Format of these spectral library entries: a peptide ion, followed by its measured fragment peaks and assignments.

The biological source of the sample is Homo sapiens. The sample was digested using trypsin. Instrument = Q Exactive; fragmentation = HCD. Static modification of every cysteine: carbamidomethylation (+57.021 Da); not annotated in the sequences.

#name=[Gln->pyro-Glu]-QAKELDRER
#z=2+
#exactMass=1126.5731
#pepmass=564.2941
102.055	207 (imm(E))
105.066	262
110.072	133
112.087	93 (imm(R-NH3))
115.087	71
120.081	724
129.102	999
130.086	112
133.043	120
141.065	85
147.112	83
159.076	75
169.134	59
171.113	66
175.119	492 (y1)
181.060	108
183.055	223
186.123	86
187.071	153
199.071	42
207.713	101
209.092	119
214.606	475
216.098	209
226.118	177
227.102	85
243.145	67
245.076	71
246.156	194
303.212	65
304.161	115 (y2)
342.129	57
344.690	142 (y5^2)
356.228	89
422.201	78 (b4-H2O)
428.203	469
440.215	182 (b4)
460.261	235 (y3)
485.270	98
492.240	74
532.759	275
534.276	106
547.268	71
555.289	171 (p-H2O^2)
555.781	483 (p-NH3^2)
558.262	41 (y4-NH3)
574.276	124
596.302	80
614.313	91
629.297	96
668.324	166 (b6)
671.345	89 (y5-NH3)
685.350	130
689.297	130
760.334	79
761.337	111
800.384	121 (y6-NH3)
820.313	42
822.310	91
824.417	67 (b7)
925.471	78 (a8)
953.469	179 (b8)
970.497	41
971.479	162
Confidence in the match: 0.98

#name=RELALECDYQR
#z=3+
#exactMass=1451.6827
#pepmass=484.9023
101.071	20 (imm(Q))
102.055	279 (imm(E))
110.072	28
112.087	32 (imm(R-NH3))
116.017	29
120.081	41
127.087	35
129.066	75
129.102	60
130.050	24
133.043	166 (imm(C(cam)))
136.076	175 (imm(Y))
155.081	20
157.108	35 (y1-H2O)
157.133	21
158.092	22 (y1-NH3)
173.129	26
175.119	223 (y1)
181.061	23
185.056	23
201.123	19
215.139	22 (internal EL-CO)
230.060	23
243.134	33 (internal EL)
244.075	29
251.102	34
268.140	19 (b2-H2O)
269.124	38 (b2-NH3)
272.070	33
272.172	18
276.065	57 (internal CD)
286.151	152 (b2)
292.129	24 (internal YQ)
303.177	145 (y2)
371.152	49 (y5^2)
371.240	54 (a3)
387.097	49
399.235	165 (b3)
432.189	17
439.126	23 (internal CDY)
442.277	264 (a4)
449.213	50 (y3-NH3)
453.246	31 (b4-NH3)
466.240	484 (y3)
470.271	999 (b4)
538.334	19
555.361	371 (a5)
564.239	37 (y4-NH3)
569.294	21
581.267	439 (y4)
583.355	677 (b5)
618.372	28
650.823	20
684.403	145 (a6)
712.397	323 (b6)
723.286	25 (y5-H2O)
724.270	64 (y5-NH3)
741.297	683 (y5)
781.428	35
835.306	22
852.329	206 (y6-H2O)
870.339	250 (y6)
983.421	24 (y7)
987.454	63 (b8)
Confidence in the match: 0.99

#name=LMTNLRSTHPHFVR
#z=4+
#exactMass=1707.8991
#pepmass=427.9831
102.055	41
104.053	143 (imm(M))
110.071	466 (imm(H))
120.081	155 (imm(F))
124.112	92
129.102	335
130.086	96
147.113	125
160.079	62
166.061	97
169.133	727
175.119	209 (y1)
205.100	27
207.124	92 (internal HP-CO)
207.865	70
209.092	24
216.098	26 (internal TN)
217.137	302 (a2)
218.150	123
226.118	66
235.119	247 (internal HP)
244.129	51
274.187	59 (y2)
279.661	485 (y4^2)
284.654	90
303.873	25
319.181	75
328.187	999 (y5^2)
343.197	43
391.716	97
405.715	25
418.724	45
421.255	488 (y3)
448.231	51
457.236	130
488.931	469 (y12^3)
508.773	49
510.731	48
526.609	78
526.939	83
532.612	518 (y13^3)
558.314	459 (y4)
574.293	61
634.293	114
655.366	655 (y5)
673.362	74 (y11-H2O^2)
682.370	171 (y11^2)
683.828	93
724.378	26 (y12-NH3^2)
732.892	178 (y12^2)
738.388	57
766.393	67
776.405	59
782.426	146
792.414	58
804.400	102
808.306	24
810.421	315
853.443	26
897.437	73
913.465	153
941.459	354
1050.437	47
1149.508	26
Confidence in the match: 0.90
Not ruled out: LMSNLRTTHPHFVR (0.05)

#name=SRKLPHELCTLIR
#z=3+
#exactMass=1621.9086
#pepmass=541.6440
101.071	104
110.071	296 (imm(H))
120.081	128
129.102	568
133.043	97 (imm(C(cam)))
136.076	104
147.113	109
173.128	224
174.055	93
175.119	478 (y1)
185.165	430
197.165	130
201.123	109
213.160	131
227.114	93 (b2-NH3)
235.119	120 (internal PH)
240.134	89
257.160	102
288.203	111 (y2)
307.143	156
346.221	999
360.219	827 (b6^2)
370.245	100
401.737	115
410.743	319
414.233	96
424.740	668 (b7^2)
431.298	206
467.282	170
477.298	82
481.281	350 (b8^2)
485.317	200 (b4)
502.334	291 (y4)
507.292	96
514.333	137
521.276	129 (y8^2)
524.320	267
525.301	106
535.639	246 (p-H2O^3)
558.644	109
561.295	91 (b9^2)
569.805	93 (y9^2)
590.345	100
596.763	135
609.369	84
611.987	481
625.376	88
662.365	794 (y5)
668.360	85 (b11^2)
675.347	93
679.000	216
684.676	418
705.331	232
719.431	141 (b6)
740.406	114
762.376	96
775.448	959 (y6)
838.357	115
866.476	83
886.479	104 (y7-H2O)
904.490	921 (y7)
942.461	91
1041.555	133 (y8)
1081.484	125
Confidence in the match: 0.99

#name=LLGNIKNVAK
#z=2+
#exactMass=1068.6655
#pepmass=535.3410
101.071	33
110.072	36
120.081	103
129.102	469 (y1-H2O)
130.086	179 (y1-NH3)
136.076	92
147.113	269 (y1)
172.072	54 (internal GN)
175.119	97
187.144	207
191.118	44
199.180	881 (a2)
200.139	52 (y2-H2O)
215.139	138
218.150	147 (y2)
227.175	252 (b2)
249.159	30
284.197	42 (b3)
285.156	134 (internal LGN)
288.203	85
317.218	32 (y3)
353.218	31
370.245	40 (a4)
393.745	50 (y7^2)
396.223	40
398.239	90 (b4)
403.229	32
412.771	34
413.249	79 (y4-H2O)
422.256	395 (y8^2)
425.733	62
431.261	167 (y4)
478.797	494 (y9^2)
483.328	35 (a5)
510.268	28
511.323	35 (b5)
517.821	47
526.334	39 (p-H2O^2)
527.293	72
559.356	231 (y5)
578.289	93
598.368	42
609.334	47
626.362	148
640.381	28
651.329	29
672.439	134 (y6)
680.373	38
697.398	100
706.369	30
721.363	62
722.362	116
739.443	42
741.352	194
753.462	52 (b7)
786.482	90 (y7)
810.481	64
826.477	160 (y8-NH3)
843.503	999 (y8)
850.459	73
852.531	64 (b8)
854.436	159
923.567	44 (b9)
956.587	156 (y9)
Confidence in the match: 0.99